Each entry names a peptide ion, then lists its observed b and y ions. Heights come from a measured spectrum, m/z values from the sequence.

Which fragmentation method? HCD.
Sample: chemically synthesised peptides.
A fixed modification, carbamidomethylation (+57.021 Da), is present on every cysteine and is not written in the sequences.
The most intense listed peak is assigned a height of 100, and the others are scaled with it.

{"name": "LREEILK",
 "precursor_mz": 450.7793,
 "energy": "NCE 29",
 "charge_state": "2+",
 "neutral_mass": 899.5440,
 "mz": [147.113, 260.197, 264.642, 270.192, 321.184, 373.281, 399.235, 528.278, 631.366, 641.362, 754.446],
 "int": [74.3, 20.5, 2.0, 1.1, 1.4, 4.5, 1.8, 61.8, 1.9, 100.0, 78.9],
 "annotation": ["y1", "y2", "b4++", "b2", "b5++", "y3", "b3", "b4", "y5", "b5", "b6"]}

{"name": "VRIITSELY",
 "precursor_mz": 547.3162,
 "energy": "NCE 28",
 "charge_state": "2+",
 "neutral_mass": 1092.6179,
 "mz": [182.081, 256.177, 292.200, 295.165, 335.716, 369.261, 400.237, 424.208, 456.779, 482.345, 511.240, 583.393, 612.288, 670.425, 799.467, 912.551],
 "int": [46.7, 0.9, 0.3, 14.3, 0.3, 0.8, 3.7, 0.4, 0.8, 6.0, 0.3, 6.0, 0.4, 6.1, 100.0, 60.3],
 "annotation": ["y1", "b2", "b5++", "y2", "b6++", "b3", "b7++", "y3", "b8++", "b4", "y4", "b5", "y5", "b6", "b7", "b8"]}

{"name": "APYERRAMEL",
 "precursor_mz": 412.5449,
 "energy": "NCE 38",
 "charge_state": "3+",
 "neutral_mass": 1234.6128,
 "mz": [132.102, 169.097, 387.206, 388.216, 422.725, 452.737, 488.245, 534.269, 582.795, 619.323],
 "int": [46.8, 9.2, 21.6, 21.8, 5.2, 25.2, 4.5, 100.0, 56.4, 7.2],
 "annotation": ["y1", "b2", "b6++", "y6++", "b7++", "y7++", "b8++", "y8++", "y9++", "y5"]}

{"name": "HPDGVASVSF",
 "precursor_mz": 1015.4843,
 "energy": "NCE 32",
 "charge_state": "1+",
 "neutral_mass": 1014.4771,
 "mz": [235.119, 253.118, 350.146, 407.167, 506.236, 577.273, 664.305, 666.346, 763.373, 850.405, 878.425],
 "int": [100.0, 9.6, 9.5, 9.5, 17.9, 16.2, 14.9, 3.7, 10.2, 10.4, 18.2],
 "annotation": ["b2", "y2", "b3", "b4", "b5", "b6", "b7", "y7", "b8", "b9", "y9"]}

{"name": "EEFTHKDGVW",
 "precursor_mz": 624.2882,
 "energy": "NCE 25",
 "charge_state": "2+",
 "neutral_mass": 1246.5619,
 "mz": [205.097, 259.092, 304.166, 371.188, 406.161, 421.711, 476.214, 495.246, 507.209, 522.243, 559.767, 604.309, 644.267, 741.368, 772.362, 842.416, 887.389, 944.411, 989.484, 1043.479],
 "int": [100.0, 45.1, 9.5, 10.7, 11.7, 14.0, 3.4, 71.0, 7.0, 53.3, 26.7, 37.6, 12.9, 54.2, 9.7, 37.8, 9.4, 14.4, 37.7, 89.6],
 "annotation": ["y1", "b2", "y2", "y6++", "b3", "y7++", "y4", "y8++", "b4", "b9++", "y9++", "y5", "b5", "y6", "b6", "y7", "b7", "b8", "y8", "b9"]}

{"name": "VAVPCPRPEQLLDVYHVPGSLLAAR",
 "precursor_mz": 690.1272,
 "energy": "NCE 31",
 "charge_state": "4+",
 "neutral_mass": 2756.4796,
 "mz": [171.113, 175.119, 270.181, 392.737, 430.277, 442.272, 510.801, 527.265, 592.333, 630.393, 641.867, 687.415, 699.380, 738.387, 744.415, 784.468, 797.758, 830.109, 863.132, 869.453, 883.536, 886.811, 937.983, 1020.595, 1183.658],
 "int": [35.1, 3.3, 7.7, 6.6, 1.3, 1.3, 3.8, 1.4, 1.5, 1.3, 2.2, 3.5, 1.0, 0.9, 5.0, 100.0, 1.9, 33.6, 3.9, 0.9, 13.0, 2.2, 1.1, 6.8, 2.4],
 "annotation": ["b2", "y1", "b3", "y8++", "y4", "y9++", "y10++", "b5", "y11++", "y6", "y12++", "y7", "y13++", "b13++", "y20+++", "y8", "y21+++", "y22+++", "y23+++", "b15++", "y9", "y24+++", "b16++", "y10", "y11"]}

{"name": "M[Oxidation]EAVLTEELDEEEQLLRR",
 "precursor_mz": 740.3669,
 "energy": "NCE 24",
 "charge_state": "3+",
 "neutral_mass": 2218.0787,
 "mz": [175.119, 277.085, 343.227, 348.122, 407.748, 447.191, 472.270, 536.791, 560.275, 594.304, 650.846, 661.323, 685.447, 715.368, 779.889, 790.365, 830.413, 886.955, 936.489, 943.532, 972.008, 1036.529, 1072.575],
 "int": [1.5, 34.0, 0.8, 35.0, 0.4, 19.3, 0.5, 3.8, 4.5, 1.2, 3.0, 1.0, 0.5, 4.8, 12.7, 0.4, 53.2, 100.0, 68.8, 0.5, 72.9, 9.2, 0.6],
 "annotation": ["y1", "b2", "y5++", "b3", "y6++", "b4", "y7++", "y8++", "b5", "y9++", "y10++", "b6", "y5", "y11++", "y12++", "b7", "y13++", "y14++", "y15++", "y7", "y16++", "y17++", "y8"]}

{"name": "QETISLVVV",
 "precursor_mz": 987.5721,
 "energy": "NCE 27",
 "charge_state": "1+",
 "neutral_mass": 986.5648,
 "mz": [217.155, 258.108, 359.156, 472.240, 559.272, 672.356, 771.425, 870.493],
 "int": [6.0, 36.8, 40.5, 45.9, 40.3, 67.7, 100.0, 51.2],
 "annotation": ["y2", "b2", "b3", "b4", "b5", "b6", "b7", "b8"]}

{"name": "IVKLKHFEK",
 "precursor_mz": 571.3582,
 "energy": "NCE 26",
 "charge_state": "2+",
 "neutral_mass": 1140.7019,
 "mz": [147.113, 213.160, 276.155, 341.255, 423.224, 454.339, 465.282, 498.305, 514.816, 560.283, 582.434, 688.378, 801.462, 866.561, 929.557, 995.604, 1028.625],
 "int": [11.7, 22.3, 6.8, 7.2, 9.9, 16.4, 100.0, 19.3, 41.6, 27.1, 7.4, 23.8, 43.8, 7.3, 71.7, 17.9, 5.1],
 "annotation": ["y1", "b2", "y2", "b3", "y3", "b4", "y7++", "b8++", "y8++", "y4", "b5", "y5", "y6", "b7", "y7", "b8", "y8"]}

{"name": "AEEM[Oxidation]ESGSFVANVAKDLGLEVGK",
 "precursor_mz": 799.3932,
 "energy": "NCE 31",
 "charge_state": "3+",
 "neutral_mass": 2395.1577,
 "mz": [147.113, 201.087, 204.134, 303.203, 330.130, 432.245, 477.165, 602.351, 606.208, 621.856, 657.375, 706.909, 715.435, 780.443, 823.959, 830.462, 852.470, 895.986, 958.557, 960.507, 1029.594, 1034.025, 1098.546, 1128.662, 1242.705, 1313.742],
 "int": [30.7, 80.3, 46.2, 36.6, 43.1, 25.3, 19.7, 20.2, 12.2, 8.2, 41.1, 21.3, 16.1, 38.1, 28.9, 22.5, 82.6, 100.0, 17.6, 68.8, 41.9, 37.1, 16.8, 10.9, 13.5, 19.6],
 "annotation": ["y1", "b2", "y2", "y3", "b3", "y4", "b4", "y6", "b5", "y12++", "y13++", "y14++", "y7", "y15++", "y16++", "y8", "y17++", "y18++", "y9", "y19++", "y10", "y20++", "y21++", "y11", "y12", "y13"]}

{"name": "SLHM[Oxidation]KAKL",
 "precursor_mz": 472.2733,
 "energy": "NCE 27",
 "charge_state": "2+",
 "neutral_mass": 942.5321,
 "mz": [132.102, 201.123, 260.197, 338.182, 372.215, 406.726, 428.757, 459.329, 485.218, 606.364, 613.313, 684.350, 743.423],
 "int": [4.2, 11.2, 15.5, 24.7, 100.0, 68.3, 11.5, 7.2, 6.3, 23.6, 8.2, 12.5, 35.4],
 "annotation": ["y1", "b2", "y2", "b3", "y6++", "b7++", "y7++", "y4", "b4", "y5", "b5", "b6", "y6"]}